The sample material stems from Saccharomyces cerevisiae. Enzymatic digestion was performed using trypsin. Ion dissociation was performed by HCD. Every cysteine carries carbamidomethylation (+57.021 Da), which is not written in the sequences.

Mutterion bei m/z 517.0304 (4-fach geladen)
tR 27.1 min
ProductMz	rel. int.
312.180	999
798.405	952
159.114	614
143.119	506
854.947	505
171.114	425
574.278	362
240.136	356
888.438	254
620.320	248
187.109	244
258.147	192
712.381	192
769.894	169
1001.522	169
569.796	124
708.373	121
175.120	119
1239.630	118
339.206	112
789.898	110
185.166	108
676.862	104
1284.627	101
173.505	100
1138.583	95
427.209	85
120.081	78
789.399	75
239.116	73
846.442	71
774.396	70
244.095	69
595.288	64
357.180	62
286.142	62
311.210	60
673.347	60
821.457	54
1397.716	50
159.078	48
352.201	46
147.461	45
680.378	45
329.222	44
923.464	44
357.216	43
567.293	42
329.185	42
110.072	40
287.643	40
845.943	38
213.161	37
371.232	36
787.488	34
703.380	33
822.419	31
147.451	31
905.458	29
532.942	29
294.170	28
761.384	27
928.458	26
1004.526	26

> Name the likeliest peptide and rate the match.
VASVIGDAITHINTVFDHR 0.99

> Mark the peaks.
312.18 -> y2, 798.41 -> y14^2, 159.11 -> int SV-28, 143.12 -> a2, 854.95 -> y15^2, 171.11 -> b2, 574.28 -> y4, 240.14 -> b3-18, 888.44 -> y7, 620.32 -> y10^2, 187.11 -> int SV, 258.15 -> b3, 712.38 -> y12^2, 769.89 -> y13^2, 1001.52 -> y8, 569.80 -> y9^2, 175.12 -> y1, 1239.63 -> y10, 339.21 -> b4-18, 789.90 -> y14-17^2, 185.17 -> int VI-28, 676.86 -> y11^2, 1138.58 -> y9, 427.21 -> y3, 120.08 -> immonium F, 789.40 -> y14-18^2, 239.12 -> int TH, 846.44 -> y15-17^2, 774.40 -> y6, 244.10 -> int GDA, 357.18 -> int IGDA, 286.14 -> int IGD, 673.35 -> y5, 159.08 -> int AS, 352.20 -> int ITH, 329.22 -> a4, 357.22 -> b4, 329.19 -> int INT, 110.07 -> immonium H, 287.64 -> y4^2, 845.94 -> y15-18^2, 213.16 -> int VI, 371.23 -> int ASVI, 703.38 -> y12-18^2, 294.17 -> y2-18, 761.38 -> y13-17^2